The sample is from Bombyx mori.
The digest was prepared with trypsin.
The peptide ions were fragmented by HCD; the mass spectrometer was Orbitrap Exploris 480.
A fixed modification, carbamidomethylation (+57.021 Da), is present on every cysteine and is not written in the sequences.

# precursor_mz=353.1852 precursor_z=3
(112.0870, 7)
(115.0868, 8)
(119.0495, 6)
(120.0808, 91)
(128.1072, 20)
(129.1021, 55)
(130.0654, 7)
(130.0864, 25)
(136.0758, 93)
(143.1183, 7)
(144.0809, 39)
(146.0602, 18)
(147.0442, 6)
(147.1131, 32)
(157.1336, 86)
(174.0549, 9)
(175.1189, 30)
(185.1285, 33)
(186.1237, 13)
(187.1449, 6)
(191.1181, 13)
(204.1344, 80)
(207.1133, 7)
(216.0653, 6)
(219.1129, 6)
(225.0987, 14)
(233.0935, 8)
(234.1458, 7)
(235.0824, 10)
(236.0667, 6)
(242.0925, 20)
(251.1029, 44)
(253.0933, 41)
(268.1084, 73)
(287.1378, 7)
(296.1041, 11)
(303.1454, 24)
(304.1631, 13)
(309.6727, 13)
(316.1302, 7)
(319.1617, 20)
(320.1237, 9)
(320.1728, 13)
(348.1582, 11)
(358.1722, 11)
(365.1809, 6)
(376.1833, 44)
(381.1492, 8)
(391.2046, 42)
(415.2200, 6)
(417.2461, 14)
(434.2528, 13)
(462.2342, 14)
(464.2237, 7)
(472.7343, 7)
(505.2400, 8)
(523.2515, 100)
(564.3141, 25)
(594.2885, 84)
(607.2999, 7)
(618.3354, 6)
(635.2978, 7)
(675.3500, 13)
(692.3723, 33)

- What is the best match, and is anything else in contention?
  IDHQFLER
ID confidence: high, 99%

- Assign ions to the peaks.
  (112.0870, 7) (imm R-17)
(115.0868, 8) (unknown)
(119.0495, 6) (unknown)
(120.0808, 91) (imm F)
(128.1072, 20) (unknown)
(129.1021, 55) (unknown)
(130.0654, 7) (unknown)
(130.0864, 25) (unknown)
(136.0758, 93) (unknown)
(143.1183, 7) (unknown)
(144.0809, 39) (unknown)
(146.0602, 18) (unknown)
(147.0442, 6) (unknown)
(147.1131, 32) (unknown)
(157.1336, 86) (unknown)
(174.0549, 9) (unknown)
(175.1189, 30) (y1)
(185.1285, 33) (unknown)
(186.1237, 13) (unknown)
(187.1449, 6) (unknown)
(191.1181, 13) (unknown)
(204.1344, 80) (unknown)
(207.1133, 7) (unknown)
(216.0653, 6) (unknown)
(219.1129, 6) (unknown)
(225.0987, 14) (unknown)
(233.0935, 8) (unknown)
(234.1458, 7) (unknown)
(235.0824, 10) (unknown)
(236.0667, 6) (unknown)
(242.0925, 20) (unknown)
(251.1029, 44) (unknown)
(253.0933, 41) (unknown)
(268.1084, 73) (unknown)
(287.1378, 7) (y2-17)
(296.1041, 11) (unknown)
(303.1454, 24) (unknown)
(304.1631, 13) (y2)
(309.6727, 13) (unknown)
(316.1302, 7) (unknown)
(319.1617, 20) (unknown)
(320.1237, 9) (unknown)
(320.1728, 13) (unknown)
(348.1582, 11) (unknown)
(358.1722, 11) (unknown)
(365.1809, 6) (unknown)
(376.1833, 44) (unknown)
(381.1492, 8) (unknown)
(391.2046, 42) (unknown)
(415.2200, 6) (y6^2+)
(417.2461, 14) (y3)
(434.2528, 13) (unknown)
(462.2342, 14) (unknown)
(464.2237, 7) (y7-17^2+)
(472.7343, 7) (y7^2+)
(505.2400, 8) (unknown)
(523.2515, 100) (unknown)
(564.3141, 25) (y4)
(594.2885, 84) (unknown)
(607.2999, 7) (unknown)
(618.3354, 6) (unknown)
(635.2978, 7) (unknown)
(675.3500, 13) (y5-17)
(692.3723, 33) (y5)

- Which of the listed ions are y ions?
  y1, y2, y3, y4, y5, y6 and y7.